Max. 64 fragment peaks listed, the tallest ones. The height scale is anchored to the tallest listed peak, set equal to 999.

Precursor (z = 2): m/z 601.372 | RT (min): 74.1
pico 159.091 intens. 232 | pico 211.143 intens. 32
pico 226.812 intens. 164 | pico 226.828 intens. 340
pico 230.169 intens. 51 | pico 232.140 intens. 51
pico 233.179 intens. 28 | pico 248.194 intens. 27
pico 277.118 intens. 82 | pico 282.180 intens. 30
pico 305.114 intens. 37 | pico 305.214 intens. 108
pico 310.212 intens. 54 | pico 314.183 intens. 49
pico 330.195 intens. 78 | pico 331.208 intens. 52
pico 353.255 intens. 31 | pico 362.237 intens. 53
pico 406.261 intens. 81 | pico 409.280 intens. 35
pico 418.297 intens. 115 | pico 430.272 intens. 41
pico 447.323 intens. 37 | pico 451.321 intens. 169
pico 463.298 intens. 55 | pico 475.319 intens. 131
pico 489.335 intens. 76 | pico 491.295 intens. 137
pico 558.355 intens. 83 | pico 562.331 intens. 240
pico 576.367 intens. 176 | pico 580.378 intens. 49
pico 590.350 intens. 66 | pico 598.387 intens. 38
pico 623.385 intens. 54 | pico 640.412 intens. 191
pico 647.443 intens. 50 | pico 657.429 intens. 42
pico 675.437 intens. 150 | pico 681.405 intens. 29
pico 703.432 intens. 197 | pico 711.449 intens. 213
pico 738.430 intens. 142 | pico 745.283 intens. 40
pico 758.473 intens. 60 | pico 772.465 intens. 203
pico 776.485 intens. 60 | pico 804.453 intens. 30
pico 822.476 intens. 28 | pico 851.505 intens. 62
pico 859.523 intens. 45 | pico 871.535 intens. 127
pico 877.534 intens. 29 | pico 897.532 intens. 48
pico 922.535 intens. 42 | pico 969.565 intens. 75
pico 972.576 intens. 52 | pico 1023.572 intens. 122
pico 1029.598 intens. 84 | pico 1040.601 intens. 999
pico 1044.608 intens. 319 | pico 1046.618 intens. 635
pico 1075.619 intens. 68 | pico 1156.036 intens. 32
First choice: [+304.2071]-WAPLVVGR [99%]
Bond coverage: 5 of 7; Observed mass: 1200.729 Da; Order not shown by the fragments: P3-L4, G7-R8
Explained peaks:
y2	232.140
y3	331.208
y4	430.272
y6	640.412
y7	711.449
b1	491.295
b2	562.331
b4	772.465
b5	871.535
y3-17	314.183
y6-17	623.385
a1	463.298
int. APL	282.180
int. PLV	310.212
int. PLVV	409.280
imm. W	159.091
whole tag	305.214

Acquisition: The digesting enzyme was trypsin. The instrument in this experiment was Orbitrap Fusion Lumos.